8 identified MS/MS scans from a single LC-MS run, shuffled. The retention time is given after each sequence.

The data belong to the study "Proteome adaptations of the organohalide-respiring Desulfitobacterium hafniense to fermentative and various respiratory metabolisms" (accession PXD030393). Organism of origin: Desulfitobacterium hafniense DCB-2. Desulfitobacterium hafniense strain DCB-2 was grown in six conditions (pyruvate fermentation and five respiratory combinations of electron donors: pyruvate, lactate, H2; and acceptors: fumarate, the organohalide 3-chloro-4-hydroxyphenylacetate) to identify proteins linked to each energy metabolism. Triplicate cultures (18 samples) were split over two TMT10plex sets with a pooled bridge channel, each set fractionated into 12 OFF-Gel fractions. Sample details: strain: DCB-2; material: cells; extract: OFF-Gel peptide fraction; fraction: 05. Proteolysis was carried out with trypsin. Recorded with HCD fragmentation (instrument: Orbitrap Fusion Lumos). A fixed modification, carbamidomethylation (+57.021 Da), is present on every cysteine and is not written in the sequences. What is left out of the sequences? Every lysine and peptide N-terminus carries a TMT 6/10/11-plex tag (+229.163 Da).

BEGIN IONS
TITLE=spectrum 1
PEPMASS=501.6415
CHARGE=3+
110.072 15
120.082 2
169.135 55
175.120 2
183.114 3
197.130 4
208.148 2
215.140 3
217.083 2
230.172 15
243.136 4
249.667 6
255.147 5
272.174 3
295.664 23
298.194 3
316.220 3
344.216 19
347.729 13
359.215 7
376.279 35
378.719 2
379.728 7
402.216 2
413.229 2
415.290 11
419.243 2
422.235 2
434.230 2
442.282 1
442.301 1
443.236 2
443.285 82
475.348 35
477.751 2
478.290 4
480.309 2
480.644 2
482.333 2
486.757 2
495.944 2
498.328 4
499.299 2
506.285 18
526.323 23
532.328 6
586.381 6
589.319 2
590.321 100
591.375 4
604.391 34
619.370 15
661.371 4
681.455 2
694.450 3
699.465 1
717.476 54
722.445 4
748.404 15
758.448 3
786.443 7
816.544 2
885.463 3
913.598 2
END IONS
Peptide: NVM[+15.9949]PVLEVK (very strong, 99%)
Peaks accounted for: 590.321 = b3; 443.285 = b2; 169.135 = int PV-CO; 717.476 = y4; 376.279 = y1; 475.348 = y2; 604.391 = y3; 526.323 = b3-CH4SO; 344.216 = b1; 230.172 = whole tag; 415.290 = a2; 786.443 = b5; 586.381 = y3-H2O; 197.130 = int PV; 722.445 = b5-CH4SO; 243.136 = int LE; 215.140 = int LE-CO; 758.448 = a5; 316.220 = a1; 913.598 = y6; 480.644 = prec-CH4SO+++ 13C; 480.309 = prec-CH4SO+++; 816.544 = y5; 443.236 = int VM[+15.9949]PV; 699.465 = y4-H2O
Further peaks fit a co-eluting peptide: EFIHSEIFPR/3 at m/z 501.95, with 175.120 = y1; 272.174 = y2; 419.243 = y3; 506.285 = b2; 532.328 = y4; 619.370 = b3; 661.371 = y5; 748.404 = y6; 885.463 = y7
Retention time: 84.4 min

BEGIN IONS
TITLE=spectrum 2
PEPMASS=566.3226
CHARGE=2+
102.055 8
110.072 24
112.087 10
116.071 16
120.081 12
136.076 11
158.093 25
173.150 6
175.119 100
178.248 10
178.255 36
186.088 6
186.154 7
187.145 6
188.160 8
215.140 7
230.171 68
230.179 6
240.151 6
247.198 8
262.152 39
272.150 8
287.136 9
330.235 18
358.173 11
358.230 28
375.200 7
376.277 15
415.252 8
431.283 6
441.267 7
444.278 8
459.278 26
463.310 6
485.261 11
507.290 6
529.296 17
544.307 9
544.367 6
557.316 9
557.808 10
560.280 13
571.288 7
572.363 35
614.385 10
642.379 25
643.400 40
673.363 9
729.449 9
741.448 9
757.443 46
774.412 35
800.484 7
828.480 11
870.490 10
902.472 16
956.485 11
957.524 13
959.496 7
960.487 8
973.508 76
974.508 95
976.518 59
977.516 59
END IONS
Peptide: QTLANAER (very strong, 99%)
Peaks accounted for: 175.119 = y1; 230.171 = whole tag; 757.443 = b5; 643.400 = b4; 774.412 = y7; 572.363 = b3; 358.230 = b1; 459.278 = b2; 158.093 = y1-NH3; 330.235 = a1; 560.280 = y5; 957.524 = b7; 358.173 = y3-NH3; 828.480 = b6; 112.087 = immonium R-NH3; 557.808 = prec-NH3++; 673.363 = y6; 729.449 = a5; 557.316 = prec-H2O++; 287.136 = y2-NH3; 102.055 = immonium E; 441.267 = b2-H2O; 375.200 = y3; 800.484 = a6; 431.283 = a2; 544.367 = a3
Retention time: 50.1 min

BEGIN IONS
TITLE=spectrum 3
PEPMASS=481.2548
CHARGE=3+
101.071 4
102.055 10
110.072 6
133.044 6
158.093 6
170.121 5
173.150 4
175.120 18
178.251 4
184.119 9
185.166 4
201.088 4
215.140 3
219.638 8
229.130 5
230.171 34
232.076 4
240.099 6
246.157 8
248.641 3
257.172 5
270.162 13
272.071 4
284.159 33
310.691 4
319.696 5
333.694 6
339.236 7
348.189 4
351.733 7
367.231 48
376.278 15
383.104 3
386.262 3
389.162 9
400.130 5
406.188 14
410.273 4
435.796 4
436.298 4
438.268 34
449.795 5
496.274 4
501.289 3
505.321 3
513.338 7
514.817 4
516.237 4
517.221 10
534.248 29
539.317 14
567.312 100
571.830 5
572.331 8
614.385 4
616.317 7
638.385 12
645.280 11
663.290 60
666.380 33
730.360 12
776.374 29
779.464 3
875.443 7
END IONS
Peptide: HAEVIEQCAR (very strong, 99%)
Peaks accounted for: 567.312 = b3; 663.290 = y5; 367.231 = b1; 230.171 = whole tag; 438.268 = b2; 284.159 = b3++; 666.380 = b4; 534.248 = y4; 776.374 = y6; 175.120 = y1; 539.317 = a3; 406.188 = y3; 638.385 = a4; 645.280 = y5-H2O; 102.055 = immonium E; 517.221 = y4-NH3; 389.162 = y3-NH3; 184.119 = b1++; 246.157 = y2; 219.638 = b2++; 339.236 = a1; 875.443 = y7; 110.072 = immonium H; 133.044 = immonium C(cam); 333.694 = b4++; 158.093 = y1-NH3; 229.130 = y2-NH3; 410.273 = a2; 201.088 = int AE; 101.071 = immonium Q; 516.237 = y4-H2O; 232.076 = int CA; 779.464 = b5
Retention time: 49.2 min

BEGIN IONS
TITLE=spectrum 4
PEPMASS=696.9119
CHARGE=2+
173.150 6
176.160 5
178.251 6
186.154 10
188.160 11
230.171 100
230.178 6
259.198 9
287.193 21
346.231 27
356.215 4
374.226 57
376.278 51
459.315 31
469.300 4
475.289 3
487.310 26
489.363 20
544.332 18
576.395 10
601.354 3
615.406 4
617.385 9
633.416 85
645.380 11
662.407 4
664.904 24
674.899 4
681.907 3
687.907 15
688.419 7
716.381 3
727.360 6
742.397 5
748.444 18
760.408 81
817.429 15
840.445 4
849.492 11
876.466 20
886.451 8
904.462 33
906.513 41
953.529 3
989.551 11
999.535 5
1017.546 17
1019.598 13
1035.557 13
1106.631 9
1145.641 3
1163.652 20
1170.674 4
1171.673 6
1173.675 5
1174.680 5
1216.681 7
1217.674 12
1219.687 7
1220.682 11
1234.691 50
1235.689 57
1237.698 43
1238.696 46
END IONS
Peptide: GSIGTDGSLK (very strong, 99%)
Peaks accounted for: 230.171 = whole tag; 633.416 = y4; 760.408 = b6; 374.226 = b2; 376.278 = y1; 906.513 = y7; 904.462 = b8; 459.315 = a3; 346.231 = a2; 487.310 = b3; 287.193 = b1; 876.466 = a8; 489.363 = y2; 544.332 = b4; 748.444 = y5; 1017.546 = b9; 817.429 = b7; 687.907 = prec-H2O++; 1019.598 = y8; 849.492 = y6; 989.551 = a9; 645.380 = b5; 576.395 = y3; 1106.631 = y9; 617.385 = a5; 259.198 = a1; 886.451 = b8-H2O; 742.397 = b6-H2O; 999.535 = b9-H2O; 356.215 = b2-H2O; 469.300 = b3-H2O; 615.406 = y4-H2O
Retention time: 69.5 min

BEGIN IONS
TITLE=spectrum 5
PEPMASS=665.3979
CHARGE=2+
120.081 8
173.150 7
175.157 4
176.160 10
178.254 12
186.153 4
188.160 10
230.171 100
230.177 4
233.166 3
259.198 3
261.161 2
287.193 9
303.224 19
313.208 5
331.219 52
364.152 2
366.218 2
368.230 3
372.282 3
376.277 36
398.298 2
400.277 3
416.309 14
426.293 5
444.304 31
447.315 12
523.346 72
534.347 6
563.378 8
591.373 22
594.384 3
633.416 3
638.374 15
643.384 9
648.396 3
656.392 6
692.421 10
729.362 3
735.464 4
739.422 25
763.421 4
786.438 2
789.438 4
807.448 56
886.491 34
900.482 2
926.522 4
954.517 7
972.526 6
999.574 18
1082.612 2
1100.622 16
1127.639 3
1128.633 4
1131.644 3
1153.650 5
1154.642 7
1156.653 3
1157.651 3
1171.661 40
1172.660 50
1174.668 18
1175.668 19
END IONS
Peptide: TIFTDFK (very strong, 99%)
Peaks accounted for: 230.171 = whole tag; 523.346 = y2; 807.448 = b5; 331.219 = b1; 376.277 = y1; 886.491 = y5; 444.304 = b2; 739.422 = y4; 591.373 = b3; 303.224 = a1; 999.574 = y6; 638.374 = y3; 416.309 = a2; 692.421 = b4; 563.378 = a3; 120.081 = immonium F; 954.517 = b6; 656.392 = prec-H2O++; 426.293 = b2-H2O; 926.522 = a6; 789.438 = b5-H2O; 233.166 = int IF-CO; 364.152 = int FTD; 261.161 = int IF
Retention time: 98.8 min

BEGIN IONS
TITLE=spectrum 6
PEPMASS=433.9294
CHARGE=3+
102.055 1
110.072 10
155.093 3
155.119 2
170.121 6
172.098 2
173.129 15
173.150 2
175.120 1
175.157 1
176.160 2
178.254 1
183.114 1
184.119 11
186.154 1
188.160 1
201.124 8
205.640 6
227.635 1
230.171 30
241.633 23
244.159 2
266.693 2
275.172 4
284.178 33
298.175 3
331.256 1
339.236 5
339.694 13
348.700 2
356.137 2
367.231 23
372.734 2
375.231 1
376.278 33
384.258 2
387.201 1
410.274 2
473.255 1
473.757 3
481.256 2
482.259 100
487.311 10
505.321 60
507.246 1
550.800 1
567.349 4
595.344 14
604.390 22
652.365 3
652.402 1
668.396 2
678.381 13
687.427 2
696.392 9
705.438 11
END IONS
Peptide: HDITVEK (very strong, 99%)
Peaks accounted for: 482.259 = b2; 505.321 = y2; 376.278 = y1; 230.171 = whole tag; 367.231 = b1; 241.633 = b2++; 604.390 = y3; 173.129 = int TV-CO; 595.344 = b3; 678.381 = b4-H2O; 339.694 = b4-H2O++; 184.119 = b1++; 705.438 = y4; 487.311 = y2-H2O; 110.072 = immonium H; 696.392 = b4; 201.124 = int TV; 339.236 = a1; 567.349 = a3; 298.175 = b3++; 244.159 = y2-H2O++; 668.396 = a4; 348.700 = b4++; 687.427 = y4-H2O; 102.055 = immonium E; 183.114 = int TV-H2O
Retention time: 59.6 min

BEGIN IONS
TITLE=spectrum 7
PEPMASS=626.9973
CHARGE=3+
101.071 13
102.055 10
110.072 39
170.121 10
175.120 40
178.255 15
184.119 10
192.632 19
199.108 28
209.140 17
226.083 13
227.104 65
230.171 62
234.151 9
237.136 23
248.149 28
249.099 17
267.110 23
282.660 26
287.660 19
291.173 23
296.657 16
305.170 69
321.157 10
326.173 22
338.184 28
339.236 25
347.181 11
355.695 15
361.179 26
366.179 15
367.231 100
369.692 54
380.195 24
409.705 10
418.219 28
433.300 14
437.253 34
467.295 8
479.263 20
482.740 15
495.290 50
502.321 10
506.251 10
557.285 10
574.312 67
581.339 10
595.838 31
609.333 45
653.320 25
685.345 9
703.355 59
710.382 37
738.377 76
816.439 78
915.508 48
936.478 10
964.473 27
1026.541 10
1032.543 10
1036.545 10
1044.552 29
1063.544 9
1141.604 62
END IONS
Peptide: HQNEPEVLEHVYR (very strong, 99%)
Peaks accounted for: 367.231 = b1; 816.439 = y6; 738.377 = b4; 305.170 = b3++; 574.312 = y4; 227.104 = int EP; 230.171 = whole tag; 1141.604 = y9; 703.355 = y5; 369.692 = b4++; 495.290 = b2; 915.508 = y7; 609.333 = b3; 175.120 = y1; 110.072 = immonium H; 710.382 = a4; 437.253 = y3; 1044.552 = y8; 418.219 = b5++; 248.149 = b2++; 338.184 = y2; 199.108 = int EP-CO; 964.473 = b6; 361.179 = b4-NH3++; 339.236 = a1; 380.195 = int LEH; 267.110 = int EH; 237.136 = int HV; 326.173 = int PEV; 479.263 = int VLEH; 287.660 = y4++; 249.099 = int EH-H2O; 209.140 = int HV-CO; 296.657 = b3-NH3++; 482.740 = b6++; 366.179 = int EHV; 101.071 = immonium Q; 184.119 = b1++; 581.339 = a3; 557.285 = y4-NH3; 102.055 = immonium E; 321.157 = y2-NH3; 409.705 = b5-NH3++; 1026.541 = y8-H2O; 936.478 = a6; 685.345 = y5-H2O; 1063.544 = b7; 467.295 = a2
Retention time: 63.7 min

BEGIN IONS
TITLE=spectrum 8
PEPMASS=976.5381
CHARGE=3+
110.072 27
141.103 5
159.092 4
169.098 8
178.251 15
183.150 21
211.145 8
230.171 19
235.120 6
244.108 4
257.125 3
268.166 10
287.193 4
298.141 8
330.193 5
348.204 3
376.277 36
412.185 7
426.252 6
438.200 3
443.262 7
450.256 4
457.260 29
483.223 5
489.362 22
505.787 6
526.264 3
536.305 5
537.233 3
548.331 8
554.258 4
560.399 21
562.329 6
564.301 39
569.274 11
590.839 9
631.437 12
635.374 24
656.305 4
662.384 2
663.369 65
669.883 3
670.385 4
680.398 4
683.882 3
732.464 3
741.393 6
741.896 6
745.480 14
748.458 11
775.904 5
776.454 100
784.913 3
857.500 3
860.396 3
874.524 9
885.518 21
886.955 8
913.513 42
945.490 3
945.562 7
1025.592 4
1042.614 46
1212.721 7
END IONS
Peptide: GYNVLHPIGWDSFGLPAENAAIK (very strong, 99%)
Peaks accounted for: 776.454 = b5; 663.369 = b4; 1042.614 = y8; 913.513 = b6; 564.301 = b3; 376.277 = y1; 457.260 = b6++; 110.072 = immonium H; 635.374 = a4; 489.362 = y2; 183.150 = int PI-CO; 560.399 = y3; 885.518 = a6; 230.171 = whole tag; 745.480 = y5; 631.437 = y4; 569.274 = int PIGWD; 748.458 = a5; 268.166 = int PIG; 874.524 = y6; 590.839 = b9++; 169.098 = int PA; 298.141 = int PAE; 211.145 = int PI; 886.955 = b14++; 945.562 = y7; 412.185 = int PAEN; 1212.721 = y10; 562.329 = b8++; 741.896 = b11++ 13C; 505.787 = b7++; 741.393 = b11++; 235.120 = int HP; 483.223 = int PAENA; 536.305 = a3; 775.904 = b12-H2O++; 141.103 = int PA-CO; 450.256 = b2; 1025.592 = y8-NH3; 656.305 = int PIGWDS; 244.108 = int GW; 554.258 = int PAENAA; 287.193 = b1; 680.398 = y11++; 159.092 = immonium W; 348.204 = int LHP; 683.882 = b10++; 857.500 = y6-NH3; 784.913 = b12++; 257.125 = int NAA
Retention time: 111.9 min